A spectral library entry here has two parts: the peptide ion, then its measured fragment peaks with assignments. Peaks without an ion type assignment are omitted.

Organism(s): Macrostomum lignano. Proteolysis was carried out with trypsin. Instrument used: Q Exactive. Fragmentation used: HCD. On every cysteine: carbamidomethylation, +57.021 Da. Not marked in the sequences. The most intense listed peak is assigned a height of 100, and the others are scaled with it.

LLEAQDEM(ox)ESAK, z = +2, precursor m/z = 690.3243
101.072 [7] [immonium Q]
102.055 [5] [immonium E]
129.102 [9] [y1-H2O]
130.086 [4] [y1-NH3]
147.113 [7] [y1]
159.077 [1] [internal SA]
173.092 [4] [internal EA-CO]
183.077 [8] [internal EA-H2O]
199.181 [100] [a2]
200.103 [5] [internal AQ]
200.139 [1] [y2-H2O]
201.087 [4] [internal EA]
215.139 [7] [internal LE-CO]
218.150 [6] [y2]
227.067 [1] [internal DE-H2O]
227.176 [53] [b2]
243.134 [12] [internal LE]
244.093 [2] [internal QD]
245.077 [2] [internal DE]
277.086 [4] [internal EM(ox)]
305.182 [12] [y3]
311.135 [7] [internal EAQ-H2O]
314.171 [5] [internal LEA]
315.129 [2] [internal AQD]
328.223 [1] [a3]
329.146 [3] [internal EAQ]
338.208 [1] [b3-H2O]
356.218 [12] [b3]
373.136 [1] [internal QDE]
392.113 [2] [internal DEM(ox)]
416.214 [2] [y4-H2O]
427.256 [3] [b4]
434.225 [8] [y4]
442.230 [1] [internal LEAQ]
444.173 [2] [internal EAQD]
468.193 [4] [y8-H2O++]
477.199 [1] [y8++]
512.717 [1] [y9++]
517.262 [5] [y5-CH4SO]
521.154 [1] [internal DEM(ox)E]
581.260 [8] [y5]
646.305 [6] [y6-CH4SO]
692.294 [3] [y6-H2O]
710.303 [10] [y6]
761.332 [11] [y7-CH4SO]
825.330 [19] [y7]
889.391 [6] [y8-CH4SO]
935.378 [3] [y8-H2O]
936.365 [6] [y8-NH3]
953.389 [10] [y8]
960.427 [16] [y9-CH4SO]
1006.413 [1] [y9-H2O]
1024.426 [20] [y9]
1089.471 [19] [y10-CH4SO]
1135.457 [5] [y10-H2O]
1153.469 [18] [y10]
1202.554 [2] [y11-CH4SO]
1266.550 [2] [y11]
Match confidence: 99%

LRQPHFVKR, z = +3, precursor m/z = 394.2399
101.072 [6] [immonium Q]
110.072 [100] [immonium H]
112.088 [6] [immonium R-NH3]
120.081 [79] [immonium F]
175.119 [54] [y1]
253.166 [20] [b2-NH3]
270.193 [22] [b2]
275.179 [9] [y4++]
286.188 [10] [y2-NH3]
303.214 [15] [y2]
316.684 [7] [b5++]
381.226 [9] [b3-NH3]
398.250 [23] [b3]
402.281 [27] [y3]
495.301 [10] [b4]
549.350 [35] [y4]
632.363 [12] [b5]
Match confidence: 99%

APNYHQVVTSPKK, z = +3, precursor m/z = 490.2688
101.072 [17] [immonium Q]
110.072 [22] [immonium H]
129.102 [100] [y1-H2O]
130.086 [18] [y1-NH3]
136.076 [99] [immonium Y]
141.102 [17] [a2]
147.113 [23] [y1]
169.097 [10] [b2]
230.150 [6] [y4++]
265.130 [5] [b3-H2O]
275.208 [4] [y2]
313.186 [4] [internal SPK]
327.203 [6] [internal QVV]
356.164 [3] [b6++]
372.261 [22] [y3]
375.167 [4] [internal PNY]
415.172 [4] [internal NYH]
459.294 [8] [y4]
466.590 [8] [y12+++]
512.227 [5] [internal PNYH]
512.301 [6] [y9++]
543.233 [4] [internal NYHQ]
560.341 [18] [y5]
583.263 [3] [b5]
593.836 [3] [y10++]
640.283 [8] [internal PNYHQ]
650.854 [7] [y11++]
659.409 [16] [y6]
699.380 [5] [y12++]
739.356 [6] [internal PNYHQV]
758.479 [7] [y7]
886.536 [5] [y8]
Match confidence: 99%

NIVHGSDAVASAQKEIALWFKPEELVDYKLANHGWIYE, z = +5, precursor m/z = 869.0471
102.056 [5] [immonium E]
110.072 [41] [immonium H]
120.081 [15] [immonium F]
130.050 [8] [y1-H2O]
136.076 [100] [immonium Y]
148.061 [27] [y1]
159.092 [59] [immonium W]
195.088 [6] [internal HG]
199.108 [4] [internal PE-CO]
200.140 [70] [a2]
209.140 [4] [internal VH-CO]
227.103 [8] [internal PE]
228.135 [40] [b2]
237.135 [13] [internal VH]
244.108 [8] [internal GW]
249.160 [10] [internal IY-CO]
276.171 [17] [internal FK]
277.154 [9] [internal IY]
292.165 [4] [internal YK]
300.171 [5] [internal LW]
311.124 [69] [y2]
327.203 [15] [b3]
334.156 [5] [internal WF]
356.146 [11] [internal PEE]
371.207 [4] [internal ALW]
424.207 [3] [y3]
436.266 [3] [a4]
447.229 [4] [b9++]
464.262 [14] [b4]
469.230 [10] [internal PEEL]
568.297 [4] [internal PEELV]
683.325 [7] [internal PEELVD]
697.349 [6] [y11++]
723.343 [6] [b7]
754.380 [11] [b15++]
794.379 [18] [b8]
804.369 [4] [y6]
810.920 [8] [b16++]
811.423 [9] [b16++ iso1]
846.441 [7] [b17++]
893.449 [15] [b9]
902.984 [7] [b18++]
903.484 [9] [b18++ iso1]
964.487 [11] [b10]
983.513 [6] [b27+++]
1038.516 [6] [y17++]
1069.555 [5] [b20++]
1102.533 [6] [y9]
1104.549 [4] [b12-H2O]
1122.553 [3] [b12]
1250.615 [6] [b13]
Match confidence: 99%